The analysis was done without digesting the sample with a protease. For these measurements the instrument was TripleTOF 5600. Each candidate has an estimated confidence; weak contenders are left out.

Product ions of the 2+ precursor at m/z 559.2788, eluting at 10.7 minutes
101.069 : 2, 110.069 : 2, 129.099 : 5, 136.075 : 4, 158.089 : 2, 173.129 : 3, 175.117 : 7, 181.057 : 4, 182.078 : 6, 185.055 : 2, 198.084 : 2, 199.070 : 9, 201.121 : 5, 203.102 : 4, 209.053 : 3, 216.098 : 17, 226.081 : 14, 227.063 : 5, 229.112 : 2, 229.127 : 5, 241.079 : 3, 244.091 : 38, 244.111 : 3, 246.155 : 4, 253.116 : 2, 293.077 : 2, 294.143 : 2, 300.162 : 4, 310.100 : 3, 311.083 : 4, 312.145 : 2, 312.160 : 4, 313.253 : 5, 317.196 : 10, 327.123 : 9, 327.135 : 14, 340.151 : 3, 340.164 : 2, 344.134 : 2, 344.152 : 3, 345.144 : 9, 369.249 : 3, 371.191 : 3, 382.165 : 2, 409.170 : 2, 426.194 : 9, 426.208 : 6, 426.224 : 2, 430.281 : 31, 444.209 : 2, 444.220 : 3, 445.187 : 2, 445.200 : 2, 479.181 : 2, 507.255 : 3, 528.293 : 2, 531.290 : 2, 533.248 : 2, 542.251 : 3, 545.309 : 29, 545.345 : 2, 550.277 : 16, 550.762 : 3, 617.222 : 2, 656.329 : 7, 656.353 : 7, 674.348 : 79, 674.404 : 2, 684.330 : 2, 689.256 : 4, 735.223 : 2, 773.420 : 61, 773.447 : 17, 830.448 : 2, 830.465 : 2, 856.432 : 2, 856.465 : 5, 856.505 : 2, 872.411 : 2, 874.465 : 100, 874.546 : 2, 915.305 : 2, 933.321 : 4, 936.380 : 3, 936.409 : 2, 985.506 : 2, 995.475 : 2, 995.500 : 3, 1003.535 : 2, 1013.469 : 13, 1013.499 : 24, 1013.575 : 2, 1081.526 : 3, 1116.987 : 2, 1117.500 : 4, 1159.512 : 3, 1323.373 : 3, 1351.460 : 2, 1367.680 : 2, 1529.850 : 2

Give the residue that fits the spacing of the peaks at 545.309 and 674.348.
The interval measures 129.039 and matches glutamate (E), residue mass 129.043.

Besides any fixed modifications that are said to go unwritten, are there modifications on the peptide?
No, none.

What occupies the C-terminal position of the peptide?
Arginine [R].

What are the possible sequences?
NETVEDIAAR
Posterior probability: 0.99
Next best: none

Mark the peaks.
158.09  y1-NH3+
173.13  int TV-CO
175.12  y1+
201.12  int TV
216.10  a2+
226.08  b2-H2O+
227.06  b2-NH3+
229.13  y2-NH3+
244.09  b2+
246.16  y2+
300.16  y3-NH3+
317.20  y3+
327.14  b3-H2O+
344.15  int VED
345.14  b3+
371.19  int DIAA
426.19  b4-H2O+
430.28  y4+
444.21  b4+
445.20  int TVED
528.29  y5-NH3+
545.31  y5+
550.28  precursor-H2O++
550.76  precursor-NH3++
656.33  y6-H2O+
674.35  y6+
773.42  y7+
856.47  y8-H2O+
872.41  b8+
874.47  y8+
985.51  y9-H2O+
1003.54  y9+